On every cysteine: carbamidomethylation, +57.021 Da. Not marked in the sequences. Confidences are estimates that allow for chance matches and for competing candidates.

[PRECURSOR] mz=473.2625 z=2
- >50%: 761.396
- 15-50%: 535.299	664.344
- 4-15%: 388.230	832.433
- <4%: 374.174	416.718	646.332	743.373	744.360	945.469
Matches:
* IAPEFVNR (confidence 0.99)
PTMs: none
Theoretical neutral mass: 944.5080 Da
Precursor error: +2.6 ppm
Explained intensity: 99%
Backbone bonds with an ion: 5 of 7
From protein: Minor capsid protein (A0A6M4B9U3)
Residues: 97-104
Peak identities: {"internal PEF": 374.174, "y3": 388.230, "y7²⁺": 416.718, "y4": 535.299, "y5-H2O": 646.332, "y5": 664.344, "y6-NH3": 744.360, "y6": 761.396, "y7": 832.433}

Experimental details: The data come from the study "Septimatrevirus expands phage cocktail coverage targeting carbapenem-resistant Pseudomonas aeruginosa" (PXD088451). The proteins underwent trypsin digestion. Measurements were performed with timsTOF HT as the instrument.